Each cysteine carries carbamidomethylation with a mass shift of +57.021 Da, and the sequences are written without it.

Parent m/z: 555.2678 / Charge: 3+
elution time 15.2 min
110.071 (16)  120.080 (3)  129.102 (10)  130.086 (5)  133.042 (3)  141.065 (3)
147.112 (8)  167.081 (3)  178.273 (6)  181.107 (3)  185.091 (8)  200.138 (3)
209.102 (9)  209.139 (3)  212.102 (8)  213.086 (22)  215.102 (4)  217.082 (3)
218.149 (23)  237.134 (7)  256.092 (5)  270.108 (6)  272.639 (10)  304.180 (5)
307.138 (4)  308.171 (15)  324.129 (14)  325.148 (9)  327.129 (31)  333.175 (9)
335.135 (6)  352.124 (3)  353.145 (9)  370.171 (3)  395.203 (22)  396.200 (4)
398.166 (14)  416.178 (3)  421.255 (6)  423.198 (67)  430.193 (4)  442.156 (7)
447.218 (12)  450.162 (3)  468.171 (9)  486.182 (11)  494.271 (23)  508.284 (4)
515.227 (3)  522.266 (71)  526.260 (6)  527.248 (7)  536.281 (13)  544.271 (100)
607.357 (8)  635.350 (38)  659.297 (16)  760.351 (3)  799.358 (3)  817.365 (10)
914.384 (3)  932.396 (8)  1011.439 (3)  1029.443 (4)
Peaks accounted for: y1 = 147.112, y2 = 218.149, y3 = 333.175, y4 = 447.218, y5 = 544.271, y5 2+ = 272.639, y6 = 659.297, y7 = 760.351, y8 = 817.365, y9 = 932.396, y10 = 1029.443, y10 2+ = 515.227, b2 = 215.102, b4 = 423.198, b4 2+ = 212.102, b5 = 522.266, b6 = 635.350, y1-H2O = 129.102, y1-NH3 = 130.086, y2-H2O = 200.138, y4-NH3 = 430.193, y5-H2O = 526.260, y5-NH3 = 527.248, y8-H2O = 799.358, y9-H2O = 914.384, y10-H2O = 1011.439, a4 = 395.203, a5 = 494.271, a6 = 607.357, internal-AH-CO = 181.107, internal-PD-CO = 185.091, internal-AH = 209.102, internal-HV-CO = 209.139, internal-PD = 213.086, internal-TD = 217.082, internal-HV = 237.134, internal-PDG = 270.108, internal-AHV = 308.171, internal-DAH = 324.129, internal-DPN = 327.129, internal-PNDA = 398.166, internal-AHVI = 421.255, internal-DPND = 442.156, internal-PDGTD = 486.182, imm(H) = 110.071
Match: VDAHVIPDGTDPNDAK (prob. 0.99)
Formula: C70H110N20O27
Calculated monoisotopic mass: 1662.7849 Da
Matched intensity: 87%
Bonds covered: 13 of 15
Source protein: Semaphorin-3C (SEMA3C, Q99985)
Taxon: Homo sapiens
Specificity: one end was not made by the enzyme
Order not shown by the fragments: V1-D2, A3-H4

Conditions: The analysed material came from Homo sapiens. Experimental condition: material: conditioned medium; strain: leader subpopulation. The enzyme used for digestion was trypsin. Acquisition: HCD on Thermo Orbitrap Fusion Lumos Tribrid.